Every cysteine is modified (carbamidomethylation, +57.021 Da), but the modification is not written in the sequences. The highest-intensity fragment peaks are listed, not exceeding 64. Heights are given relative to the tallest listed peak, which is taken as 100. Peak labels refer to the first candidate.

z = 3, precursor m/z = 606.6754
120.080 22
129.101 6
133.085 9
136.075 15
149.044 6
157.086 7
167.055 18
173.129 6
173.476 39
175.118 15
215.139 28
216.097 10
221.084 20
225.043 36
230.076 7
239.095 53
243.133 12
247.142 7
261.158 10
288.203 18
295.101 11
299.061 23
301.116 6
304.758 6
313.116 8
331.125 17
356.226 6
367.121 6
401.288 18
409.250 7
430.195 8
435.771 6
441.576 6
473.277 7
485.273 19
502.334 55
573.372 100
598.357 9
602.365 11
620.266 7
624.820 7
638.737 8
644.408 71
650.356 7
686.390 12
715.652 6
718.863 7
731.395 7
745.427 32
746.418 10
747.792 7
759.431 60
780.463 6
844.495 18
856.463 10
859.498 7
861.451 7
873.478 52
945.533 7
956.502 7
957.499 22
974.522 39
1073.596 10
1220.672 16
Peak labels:
| m/z | ion |
|---|---|
| 175.118 | y1 +R |
| 288.203 | y2 +L |
| 401.288 | y3 +I |
| 502.334 | y4 +T |
| 573.372 | y5 +A |
| 644.408 | y6 +A |
| 759.431 | y7 +D |
| 873.478 | y8 +N |
| 974.522 | y9 +T |
| 1073.596 | y10 +V |
| 1220.672 | y11 +F |
| 243.133 | b2 +LE |
| 485.273 | b3 +K(gg) |
| 598.357 | b4 +L |
| 745.427 | b5 +F |
| 844.495 | b6 +V |
| 945.533 | b7 +T |
| 473.277 | b7++ |
| 856.463 | y8-NH3 |
| 956.502 | y9-H2O |
| 957.499 | y9-NH3 |
| 215.139 | a2 |
| 216.097 | int TN |
| 230.076 | int ND |
| 247.142 | int FV |
| 261.158 | int LF |
| 301.116 | int NDA |
| 313.116 | int TND-H2O |
| 331.125 | int TND |
| 430.195 | int VTND |
| 602.365 | int K(gg)LFV |
| 120.080 | imm(F) |
Ranking:
#1 LEK(gg)LFVTNDAATILR (99%)
Molecular formula: C81H136N22O25; Mass error: -0.2 ppm; Matched intensity: 65%; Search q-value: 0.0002; Observed mass: 1817.004 Da; Residues whose order the peaks leave open: L1-E2

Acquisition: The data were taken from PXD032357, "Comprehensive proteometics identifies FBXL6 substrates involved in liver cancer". Sampled organism(s): Mus musculus. Conditions of this sample: material: liver tissue; health: hepatocellular carcinoma. Enzymatic digestion was performed using trypsin. These are HCD spectra acquired on Orbitrap Fusion.